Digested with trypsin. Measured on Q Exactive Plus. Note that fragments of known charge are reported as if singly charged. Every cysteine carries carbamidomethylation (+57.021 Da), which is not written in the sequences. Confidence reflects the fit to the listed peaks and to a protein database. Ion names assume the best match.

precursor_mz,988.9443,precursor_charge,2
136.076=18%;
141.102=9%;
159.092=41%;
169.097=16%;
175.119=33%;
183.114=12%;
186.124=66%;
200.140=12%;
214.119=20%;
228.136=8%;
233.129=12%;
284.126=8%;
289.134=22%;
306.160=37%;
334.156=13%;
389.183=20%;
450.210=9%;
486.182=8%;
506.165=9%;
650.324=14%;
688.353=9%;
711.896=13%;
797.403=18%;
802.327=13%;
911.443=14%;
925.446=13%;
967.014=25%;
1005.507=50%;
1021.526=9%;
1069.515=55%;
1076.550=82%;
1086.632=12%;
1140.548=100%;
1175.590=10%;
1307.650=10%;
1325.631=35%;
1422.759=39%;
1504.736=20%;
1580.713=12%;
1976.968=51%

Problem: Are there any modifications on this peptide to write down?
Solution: Yes, the peptide bears oxidation on M16.

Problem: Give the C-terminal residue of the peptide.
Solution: Residue: arginine (R).

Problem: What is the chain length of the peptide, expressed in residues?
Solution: 17 residues.

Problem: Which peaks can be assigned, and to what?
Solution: 175.12 (y(1) +R); 450.21 (y(3) +QM[Oxidation]); 650.32 (y(5) +SI); 797.40 (y(6) +F); 911.44 (y(7) +N); 1069.52 (y(9) +GT); 1140.55 (y(10) +A); 334.16 (b(2) +WF); 1005.51 (y(9)-CH4SO); 1076.55 (y(10)-CH4SO); 306.16 (a(2)); 228.14 (VAG internal); 389.18 (IQM[Oxidation] internal); 159.09 (immonium W)

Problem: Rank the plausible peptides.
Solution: WFDSDSVAGTNFSIQM[Oxidation]R (confidence 99%)

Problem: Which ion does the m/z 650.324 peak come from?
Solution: What appears at m/z 650.324 is y(5), namely the last 5 residues (SIQMR), charge 1+.

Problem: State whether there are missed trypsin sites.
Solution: None present.

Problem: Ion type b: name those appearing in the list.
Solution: b2.

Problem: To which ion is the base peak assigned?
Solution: m/z 1140.548, ion y(10), the last 10 residues (AGTNFSIQMR), charge 1+.